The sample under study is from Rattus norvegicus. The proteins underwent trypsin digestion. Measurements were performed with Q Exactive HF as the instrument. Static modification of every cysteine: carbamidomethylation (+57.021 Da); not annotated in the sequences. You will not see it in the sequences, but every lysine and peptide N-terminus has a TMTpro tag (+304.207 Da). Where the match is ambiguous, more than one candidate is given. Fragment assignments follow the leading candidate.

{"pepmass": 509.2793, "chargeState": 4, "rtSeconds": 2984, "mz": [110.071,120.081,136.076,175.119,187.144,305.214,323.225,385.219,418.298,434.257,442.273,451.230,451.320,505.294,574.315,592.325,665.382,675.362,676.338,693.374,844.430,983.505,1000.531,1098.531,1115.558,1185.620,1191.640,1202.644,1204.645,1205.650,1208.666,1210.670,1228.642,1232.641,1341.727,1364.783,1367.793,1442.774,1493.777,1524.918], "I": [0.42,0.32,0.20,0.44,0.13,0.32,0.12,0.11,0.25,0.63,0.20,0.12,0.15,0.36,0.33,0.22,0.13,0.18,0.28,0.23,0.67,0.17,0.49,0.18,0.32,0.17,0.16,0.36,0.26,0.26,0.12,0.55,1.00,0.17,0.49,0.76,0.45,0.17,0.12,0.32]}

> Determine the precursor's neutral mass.
With 1.00728 as the proton mass, (m/z − 1.00728) × 4 = 2033.088 Da.

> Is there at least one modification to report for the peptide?
Nope.

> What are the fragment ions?
y(10) 1228.642; y(7) 844.430; b(1) 434.257; y(8) 1000.531; y(11) 1341.727; y(1) 175.119; b(2) 505.294; b(3)-H2O 574.315; tag ion 305.214; imm. F 120.081; y(9) 1115.558; y(5) 676.338; b(4) 693.374; b(3) 592.325; b(4)-H2O 675.362; y(9)-NH3 1098.531; y(12) 1442.774; y(8)-NH3 983.505; a(4) 665.382; y(3) 451.230; internal-IDR 385.219

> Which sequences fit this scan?
EASTLIDRPAPQFER (firm)

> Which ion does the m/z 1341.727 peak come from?
The peak at m/z 1341.727 is y(11): the last 11 residues (LIDRPAPQFER), charge 1+.

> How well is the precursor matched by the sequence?
m/z (calc) = 509.2789; error = +0.7 ppm.

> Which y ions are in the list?
y1, y3, y5, y7, y8, y9, y10, y11 and y12.

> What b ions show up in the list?
b1, b2, b3 and b4.